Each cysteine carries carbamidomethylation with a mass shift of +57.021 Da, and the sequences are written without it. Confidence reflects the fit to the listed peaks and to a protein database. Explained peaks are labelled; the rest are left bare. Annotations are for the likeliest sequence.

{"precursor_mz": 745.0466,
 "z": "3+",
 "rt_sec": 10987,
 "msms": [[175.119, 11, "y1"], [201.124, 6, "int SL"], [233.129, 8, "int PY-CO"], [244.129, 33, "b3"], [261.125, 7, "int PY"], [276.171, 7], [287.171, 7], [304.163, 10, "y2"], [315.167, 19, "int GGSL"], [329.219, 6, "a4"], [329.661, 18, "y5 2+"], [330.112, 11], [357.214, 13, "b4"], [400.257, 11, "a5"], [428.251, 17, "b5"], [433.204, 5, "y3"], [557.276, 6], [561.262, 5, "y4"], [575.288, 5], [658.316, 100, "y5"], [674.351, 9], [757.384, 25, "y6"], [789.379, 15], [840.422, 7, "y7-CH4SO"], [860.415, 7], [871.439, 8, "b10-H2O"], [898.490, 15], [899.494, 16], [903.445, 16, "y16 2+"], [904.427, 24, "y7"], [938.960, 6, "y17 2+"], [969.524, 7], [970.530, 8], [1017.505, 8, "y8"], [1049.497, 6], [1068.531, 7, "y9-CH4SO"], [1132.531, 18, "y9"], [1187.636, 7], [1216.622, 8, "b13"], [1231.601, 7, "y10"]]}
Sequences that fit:
  SGVIAPYGGSLVDLM[Oxidation]VPQEER (high, 99%)
Modifications: oxidation on M15; Formula: C97H157N25O33S; Theoretical neutral mass: 2232.1096 Da; Mass error: +3.7 ppm; Explained intensity: 76%

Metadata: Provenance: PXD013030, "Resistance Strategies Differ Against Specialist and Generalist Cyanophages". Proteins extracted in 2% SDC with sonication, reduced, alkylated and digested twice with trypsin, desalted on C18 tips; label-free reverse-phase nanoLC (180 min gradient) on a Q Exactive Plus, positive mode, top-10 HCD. Conditions of this sample: organism: Synechococcus; treatment: cyanophage infection. For digestion, trypsin was used. Fragmentation by HCD.